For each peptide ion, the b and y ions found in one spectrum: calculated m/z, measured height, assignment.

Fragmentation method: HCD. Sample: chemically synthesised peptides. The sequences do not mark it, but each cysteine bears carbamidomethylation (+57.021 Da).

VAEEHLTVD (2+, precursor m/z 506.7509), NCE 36
1) (134.045,89) "y1"
2) (171.113,100) "b2"
3) (233.113,50) "y2"
4) (283.632,7) "b5^2+"
5) (300.155,7) "b3"
6) (340.174,6) "b6^2+"
7) (390.698,4) "b7^2+"
8) (447.245,3) "y4"
9) (566.257,90) "b5"
10) (584.304,25) "y5"
11) (679.341,68) "b6"
12) (713.346,7) "y6"
13) (780.389,79) "b7"
14) (842.389,18) "y7"
15) (879.457,1) "b8"
16) (913.426,38) "y8"

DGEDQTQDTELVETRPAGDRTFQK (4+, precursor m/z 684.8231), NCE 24
1) (147.113,5) "y1"
2) (173.056,20) "b2"
3) (302.098,45) "b3"
4) (340.198,5) "y5^2+"
5) (417.125,21) "b4"
6) (502.267,3) "y13^3+"
7) (539.962,9) "y14^3+"
8) (545.184,16) "b5"
9) (616.659,13) "y16^3+"
10) (638.841,9) "y11^2+"
11) (646.231,11) "b6"
12) (655.001,47) "y17^3+"
13) (697.687,56) "y18^3+"
14) (703.363,31) "y12^2+"
15) (731.370,100) "y19^3+"
16) (752.897,32) "y13^2+"
17) (774.056,21) "y20^3+"
18) (774.290,5) "b7"
19) (809.439,33) "y14^2+"
20) (812.398,69) "y21^3+"
21) (855.412,7) "y22^3+"
22) (873.960,10) "y15^2+"
23) (924.484,21) "y16^2+"
24) (981.998,23) "y17^2+"
25) (1046.027,10) "y18^2+"
26) (1096.551,13) "y19^2+"
27) (1119.407,3) "b10"

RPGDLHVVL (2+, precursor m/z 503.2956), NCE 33
1) (231.170,5) "y2"
2) (338.680,100) "b6^2+"
3) (388.214,32) "b7^2+"
4) (426.210,11) "b4"
5) (437.748,6) "b8^2+"
6) (539.294,24) "b5"
7) (676.353,35) "b6"
8) (775.421,7) "b7"

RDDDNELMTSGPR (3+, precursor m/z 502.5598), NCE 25
1) (175.119,1) "y1"
2) (259.140,4) "y5^2+"
3) (272.172,2) "y2"
4) (324.660,6) "y6^2+"
5) (329.193,15) "y3"
6) (373.141,11) "b6^2+"
7) (387.162,2) "b3"
8) (416.225,28) "y4"
9) (429.683,6) "b7^2+"
10) (517.273,76) "y5"
11) (545.727,3) "b9^2+"
12) (616.232,25) "b5"
13) (648.313,78) "y6"
14) (745.275,100) "b6"
15) (761.397,14) "y7"
16) (858.359,50) "b7"
17) (890.440,1) "y8"
18) (989.399,9) "b8"

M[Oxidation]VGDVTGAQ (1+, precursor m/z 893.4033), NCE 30
1) (147.076,26) "y1"
2) (218.114,16) "y2"
3) (247.111,36) "b2"
4) (275.135,9) "y3"
5) (304.133,11) "b3"
6) (376.183,41) "y4"
7) (419.159,100) "b4"
8) (475.251,13) "y5"
9) (518.228,33) "b5"
10) (619.276,24) "b6"
11) (647.299,12) "y7"
12) (676.297,7) "b7"
13) (747.334,12) "b8"

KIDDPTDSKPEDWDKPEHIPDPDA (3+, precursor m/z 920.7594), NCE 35
1) (205.082,4) "y2"
2) (242.186,5) "b2"
3) (302.135,100) "y3"
4) (357.213,11) "b3"
5) (417.162,11) "y4"
6) (472.240,29) "b4"
7) (514.214,27) "y5"
8) (627.298,4) "y6"
9) (670.341,2) "b6"
10) (671.312,2) "b12^2+"
11) (764.357,2) "y7"
12) (785.368,8) "b7"
13) (821.865,1) "b14^2+"
14) (832.365,2) "y14^2+"
15) (872.400,3) "b8"
16) (880.892,2) "y15^2+"
17) (885.913,1) "b15^2+"
18) (990.453,3) "y9"
19) (1000.495,6) "b9"
20) (1067.490,1) "b18^2+"
21) (1118.548,2) "y10"
22) (1124.032,3) "b19^2+"
23) (1145.019,1) "y20^2+"

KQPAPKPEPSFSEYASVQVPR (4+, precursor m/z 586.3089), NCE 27
1) (250.153,6) "y4^2+"
2) (257.161,11) "b2"
3) (261.655,11) "b5^2+"
4) (272.172,17) "y2"
5) (299.687,9) "y5^2+"
6) (343.203,9) "y6^2+"
7) (371.240,23) "y3"
8) (378.722,6) "y7^2+"
9) (425.251,34) "b4"
10) (499.299,83) "y4"
11) (522.303,23) "b5"
12) (529.600,3) "b14^3+"
13) (530.793,3) "b10^2+"
14) (598.367,23) "y5"
15) (604.327,9) "b11^2+"
16) (639.995,3) "y17^3+"
17) (647.843,11) "b12^2+"
18) (685.399,71) "y6"
19) (712.364,100) "b13^2+"
20) (756.436,40) "y7"
21) (793.896,37) "b14^2+"
22) (829.415,23) "b15^2+"
23) (872.931,20) "b16^2+"
24) (910.963,3) "y16^2+"
25) (919.500,9) "y8"
26) (922.465,3) "b17^2+"

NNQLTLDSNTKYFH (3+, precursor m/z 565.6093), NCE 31
1) (156.077,93) "y1"
2) (229.093,45) "b2"
3) (297.655,1) "y4^2+"
4) (303.145,20) "y2"
5) (348.179,4) "y5^2+"
6) (357.152,38) "b3"
7) (405.201,5) "y6^2+"
8) (448.717,39) "y7^2+"
9) (466.208,22) "y3"
10) (470.236,7) "b4"
11) (506.230,53) "y8^2+"
12) (562.772,55) "y9^2+"
13) (571.283,2) "b5"
14) (594.303,13) "y4"
15) (613.296,100) "y10^2+"
16) (669.838,47) "y11^2+"
17) (695.351,12) "y5"
18) (733.867,8) "y12^2+"
19) (790.889,2) "y13^2+"
20) (809.394,7) "y6"
21) (896.426,18) "y7"
22) (1011.453,28) "y8"
23) (1124.537,10) "y9"
24) (1225.585,8) "y10"